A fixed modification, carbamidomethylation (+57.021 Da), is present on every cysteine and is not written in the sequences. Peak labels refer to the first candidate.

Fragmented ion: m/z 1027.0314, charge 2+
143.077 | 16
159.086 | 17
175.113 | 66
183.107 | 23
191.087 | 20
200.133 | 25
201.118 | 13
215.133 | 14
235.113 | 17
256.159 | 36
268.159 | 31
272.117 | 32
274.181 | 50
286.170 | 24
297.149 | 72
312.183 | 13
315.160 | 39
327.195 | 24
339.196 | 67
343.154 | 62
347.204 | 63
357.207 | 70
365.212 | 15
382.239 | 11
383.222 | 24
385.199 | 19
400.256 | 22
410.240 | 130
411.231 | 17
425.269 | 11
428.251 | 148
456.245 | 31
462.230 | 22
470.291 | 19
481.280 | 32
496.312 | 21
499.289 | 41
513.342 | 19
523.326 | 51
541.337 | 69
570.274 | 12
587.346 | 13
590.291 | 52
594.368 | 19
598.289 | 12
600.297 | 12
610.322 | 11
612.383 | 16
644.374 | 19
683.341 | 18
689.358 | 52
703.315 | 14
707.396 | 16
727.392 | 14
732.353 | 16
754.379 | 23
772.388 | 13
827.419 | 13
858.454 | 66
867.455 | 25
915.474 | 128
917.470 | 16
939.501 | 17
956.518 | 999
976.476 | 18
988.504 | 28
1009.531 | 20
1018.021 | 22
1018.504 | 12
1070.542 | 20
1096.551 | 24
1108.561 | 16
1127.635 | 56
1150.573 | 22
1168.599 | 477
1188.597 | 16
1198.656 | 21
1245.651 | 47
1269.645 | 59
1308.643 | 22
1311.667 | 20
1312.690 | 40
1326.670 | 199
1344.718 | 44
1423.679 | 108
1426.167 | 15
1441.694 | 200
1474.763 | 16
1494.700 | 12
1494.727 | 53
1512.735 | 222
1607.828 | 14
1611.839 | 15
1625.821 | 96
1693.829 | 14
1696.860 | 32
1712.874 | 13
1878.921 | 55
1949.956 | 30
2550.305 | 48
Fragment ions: 347.204: y3 +TAR, 462.230: y4 +D, 590.291: y5 +Q, 689.358: y6 +V, 956.518: y9 +PGL, 1168.599: y11 +PD, 1269.645: y12 +T, 1326.670: y13 +G, 1441.694: y14 +D, 1512.735: y15 +A, 1625.821: y16 +L, 1696.860: y17 +A, 428.251: b5, 541.337: b6 +L, 727.392: b8 +AD, 939.501: y9-NH3, 1150.573: y11-H2O, 1308.643: y13-H2O, 1423.679: y14-H2O, 1494.727: y15-H2O, 410.240: b5-H2O, 523.326: b6-H2O, 594.368: b7-H2O, 867.455: b10-H2O, 400.256: a5, 513.342: a6, 1018.021: prec-H2O²⁺, 456.245: int. LVQD, 610.322: int. PGLVQD
Best match: AALTALADGTPDPGLVQDTAR [0.99]
Modifications: none | Chemical formula: C87H145N25O32 | Theoretical neutral mass: 2052.0487 Da | Explained intensity: 62% | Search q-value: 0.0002 | Protein: Erythronolide synthase, modules 1 and 2 (eryA4, A0ABY3YT70) | Organism: Streptomyces rimosus | Measured neutral mass: 2052.048 Da

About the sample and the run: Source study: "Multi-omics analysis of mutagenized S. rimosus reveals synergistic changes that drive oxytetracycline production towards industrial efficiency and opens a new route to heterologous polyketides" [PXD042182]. The sample under study is from Streptomyces rimosus subsp. rimosus. The sample: material: cells. Digestion enzyme: trypsin. MS/MS acquired on Q Exactive HF. Fragment peaks have been charge-reduced to 1+ wherever their charge could be determined.